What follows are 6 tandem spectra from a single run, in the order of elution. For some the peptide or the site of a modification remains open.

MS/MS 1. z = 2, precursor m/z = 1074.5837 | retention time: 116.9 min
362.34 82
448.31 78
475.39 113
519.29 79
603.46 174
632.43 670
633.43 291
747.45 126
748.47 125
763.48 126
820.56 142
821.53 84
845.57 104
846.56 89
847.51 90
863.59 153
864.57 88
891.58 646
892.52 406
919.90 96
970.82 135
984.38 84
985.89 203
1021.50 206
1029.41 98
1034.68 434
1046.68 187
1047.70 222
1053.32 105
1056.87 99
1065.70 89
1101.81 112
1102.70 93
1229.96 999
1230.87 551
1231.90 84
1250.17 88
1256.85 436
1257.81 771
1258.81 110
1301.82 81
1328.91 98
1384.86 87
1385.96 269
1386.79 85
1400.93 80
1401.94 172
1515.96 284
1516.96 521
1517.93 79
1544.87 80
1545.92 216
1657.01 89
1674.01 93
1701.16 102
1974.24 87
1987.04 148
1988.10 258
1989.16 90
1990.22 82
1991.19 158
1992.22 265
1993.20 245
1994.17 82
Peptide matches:
#1 [+304.2071]-GLQC[+57.0215]GAPLSLVDLAGSER isolated at M+1	99%
Calculated monoisotopic mass: 2146.1377 Da
Explained intensity: 37%
Residues whose order the peaks leave open: P7-L8, S9-L10, G15-R18
Peak identities:
632.43  y6
891.58  b6
1256.85  y12
892.52  b6 13C
633.43  y6 13C
1515.96  b12
1046.68  y10
603.46  b3
863.59  a6
820.56  b5
763.48  b4
747.45  y7
475.39  b2
1101.81  b8
1102.70  b8 13C
846.56  y8
1384.86  y14
821.53  b5 13C
362.34  b1
1301.82  b10
1544.87  y15
1400.93  b11
519.29  y5
448.31  y4

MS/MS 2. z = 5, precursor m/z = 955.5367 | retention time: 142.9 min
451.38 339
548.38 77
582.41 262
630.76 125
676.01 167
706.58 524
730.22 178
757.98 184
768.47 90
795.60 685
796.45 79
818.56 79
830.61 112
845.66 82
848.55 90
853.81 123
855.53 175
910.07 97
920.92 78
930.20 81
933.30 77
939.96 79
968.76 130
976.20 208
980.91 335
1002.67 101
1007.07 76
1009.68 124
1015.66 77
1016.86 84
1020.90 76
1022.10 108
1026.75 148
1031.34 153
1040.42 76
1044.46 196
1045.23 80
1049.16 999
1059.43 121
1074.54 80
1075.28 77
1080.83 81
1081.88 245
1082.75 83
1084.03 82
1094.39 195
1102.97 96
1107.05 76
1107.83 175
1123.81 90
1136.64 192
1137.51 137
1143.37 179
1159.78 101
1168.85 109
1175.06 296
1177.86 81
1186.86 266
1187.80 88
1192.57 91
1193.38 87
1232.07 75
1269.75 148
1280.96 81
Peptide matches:
#1 [+304.2071]-QSK[+304.2071]PVTTPEEIAQVATISAN[+0.9840]GDK[+304.2071]EIGNIISDAMK[+304.2071]	60%
#2 [+304.2071]-QSK[+304.2071]PVTTPEEIAQVATISANGDK[+304.2071]EIGN[+0.9840]IISDAMK[+304.2071]	30%
These differ only in where the modification sits.
Peak identities under the best match:
451.38  y1
1186.86  y17^2
582.41  y2
1143.37  y16^2
1107.83  y15^2
855.53  y5
676.01  b7^2
1009.68  b13^2
853.81  b10^2
1059.43  b14^2
910.07  b11^2
768.47  y4
1280.96  b19^2

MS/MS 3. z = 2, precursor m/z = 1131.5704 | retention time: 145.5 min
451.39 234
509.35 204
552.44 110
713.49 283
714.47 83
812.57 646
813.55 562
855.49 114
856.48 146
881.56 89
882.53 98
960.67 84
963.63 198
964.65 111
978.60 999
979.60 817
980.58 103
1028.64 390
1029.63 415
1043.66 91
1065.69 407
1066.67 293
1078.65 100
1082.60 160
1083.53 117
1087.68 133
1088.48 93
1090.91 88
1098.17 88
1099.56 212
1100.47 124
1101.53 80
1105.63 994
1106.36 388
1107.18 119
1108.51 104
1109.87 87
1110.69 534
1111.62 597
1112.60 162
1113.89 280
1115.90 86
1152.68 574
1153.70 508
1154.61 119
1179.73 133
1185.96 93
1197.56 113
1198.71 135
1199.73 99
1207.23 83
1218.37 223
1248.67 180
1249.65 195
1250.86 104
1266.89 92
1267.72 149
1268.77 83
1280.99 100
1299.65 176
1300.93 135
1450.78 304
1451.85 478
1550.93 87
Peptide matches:
#1 [+304.2071]-GFGFVC[+47.9847]FSSPEEATK[+304.2071]	90%
Calculated monoisotopic mass: 2261.1171 Da
Mass error: +4.0 ppm
Explained intensity: 41%
Residues whose order the peaks leave open: G1-F2, G3-F4, E11-A13
Peak identities:
978.60  y6
812.57  b5
1152.68  y8
1110.69  b7
1153.70  y8 13C
1065.69  y7
1450.78  y10
1066.67  y7 13C
713.49  b4
451.39  y1
509.35  b2
963.63  b6
1299.65  y9
1082.60  a7
1179.73  b8-H2O
1197.56  b8
964.65  b6 13C
552.44  y2
881.56  y5
960.67  y6-H2O
714.47  b4 13C

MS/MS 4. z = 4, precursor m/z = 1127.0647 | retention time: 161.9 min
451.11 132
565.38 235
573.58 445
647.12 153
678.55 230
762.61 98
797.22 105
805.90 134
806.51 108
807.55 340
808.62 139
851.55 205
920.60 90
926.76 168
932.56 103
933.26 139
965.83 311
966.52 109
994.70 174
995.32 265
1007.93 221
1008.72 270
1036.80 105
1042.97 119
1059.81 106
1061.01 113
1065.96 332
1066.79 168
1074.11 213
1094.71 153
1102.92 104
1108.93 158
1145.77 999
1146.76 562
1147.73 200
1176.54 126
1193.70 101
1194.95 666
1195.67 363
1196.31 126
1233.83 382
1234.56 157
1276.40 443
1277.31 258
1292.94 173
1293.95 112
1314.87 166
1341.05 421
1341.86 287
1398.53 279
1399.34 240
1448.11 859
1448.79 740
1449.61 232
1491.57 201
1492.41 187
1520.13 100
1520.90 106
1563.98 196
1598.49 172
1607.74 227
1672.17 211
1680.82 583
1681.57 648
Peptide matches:
#1 [+304.2071]-GTISVGVDATDLFDR[+0.9840]YDEEYEDVSGSSFPQIEINK[+304.2071]	50%
#2 something unlisted	50%
Peak identities:
1145.77  y7
1448.11  b23^2
1194.95  b19^2
1680.82  b28^2
1146.76  y7 13C
573.58  y7^2
1341.05  b21^2
807.55  y4
1065.96  b17^2
1008.72  b16^2
565.38  y2
678.55  y3
1563.98  b26^2
1292.94  y8
1598.49  b27-H2O^2
647.12  y8^2
808.62  y4 13C
1293.95  y8 13C
1520.13  b25^2
762.61  b5 or y11^2
920.60  y5

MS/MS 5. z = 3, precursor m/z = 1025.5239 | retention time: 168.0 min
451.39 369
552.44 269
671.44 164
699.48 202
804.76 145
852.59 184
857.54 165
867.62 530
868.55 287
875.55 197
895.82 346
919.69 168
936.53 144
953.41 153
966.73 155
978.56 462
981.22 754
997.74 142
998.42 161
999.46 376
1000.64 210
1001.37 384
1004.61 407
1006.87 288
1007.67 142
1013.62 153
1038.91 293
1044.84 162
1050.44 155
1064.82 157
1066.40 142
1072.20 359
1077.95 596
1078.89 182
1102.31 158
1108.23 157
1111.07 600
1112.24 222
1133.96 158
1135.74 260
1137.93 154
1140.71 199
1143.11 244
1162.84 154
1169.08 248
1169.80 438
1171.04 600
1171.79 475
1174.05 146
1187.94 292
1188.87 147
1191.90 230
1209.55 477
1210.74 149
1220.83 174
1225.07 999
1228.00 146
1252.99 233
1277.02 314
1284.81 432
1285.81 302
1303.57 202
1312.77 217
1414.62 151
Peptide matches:
#1 [+304.2071]-GVVEYFGLDPEDVDVMM[+15.9949]GTFTK[+304.2071] isolated at M+1	85%
#2 something unlisted	15%
Calculated monoisotopic mass: 3072.5321 Da
Explained intensity: 25%
Residues whose order the peaks leave open: G1-Y5, G7-L8, P10-V15
Peak identities:
1169.80  b8
1284.81  b9
1004.61  y6
999.46  b6
451.39  y1
895.82  y13^2
1285.81  b9 13C
552.44  y2
1135.74  y7
1000.64  b6 13C
699.48  y3
852.59  b5
857.54  y5
671.44  b4-H2O
1137.93  b18^2
953.41  y14^2

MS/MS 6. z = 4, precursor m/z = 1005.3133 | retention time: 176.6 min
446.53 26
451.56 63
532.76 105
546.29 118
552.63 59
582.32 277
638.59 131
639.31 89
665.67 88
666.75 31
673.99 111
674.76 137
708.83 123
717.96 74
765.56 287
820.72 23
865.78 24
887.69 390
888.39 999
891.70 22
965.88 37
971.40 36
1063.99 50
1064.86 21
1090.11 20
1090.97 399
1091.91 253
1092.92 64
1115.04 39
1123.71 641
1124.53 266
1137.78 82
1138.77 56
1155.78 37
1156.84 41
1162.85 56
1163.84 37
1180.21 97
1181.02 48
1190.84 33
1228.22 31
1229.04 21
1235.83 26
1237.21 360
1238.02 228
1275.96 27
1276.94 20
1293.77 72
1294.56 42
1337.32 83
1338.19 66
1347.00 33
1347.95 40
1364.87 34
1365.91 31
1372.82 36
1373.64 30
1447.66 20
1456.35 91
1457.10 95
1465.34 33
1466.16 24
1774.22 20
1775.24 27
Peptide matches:
#1 [+304.2071]-EATTLAN[+0.9840]GVLASLNLPAAIEDVSGDTVPQSILTK[+304.2071]	75%
#2 something unlisted	25%
Peak identities:
1090.97  y7
887.69  b15^2
1091.91  y7 13C
638.59  b10^2
546.29  y7^2
673.99  b11^2
665.67  y3
1364.87  b25^2
666.75  y3 13C
891.70  b6

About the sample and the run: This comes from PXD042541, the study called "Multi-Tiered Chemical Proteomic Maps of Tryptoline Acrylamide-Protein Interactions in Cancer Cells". Origin (species): Homo sapiens. The sample: strain: Ramos; material: cells. The proteins were cleaved with trypsin. Which fragmentation method? CID. Fragment m/z values are accurate only to about 0.5.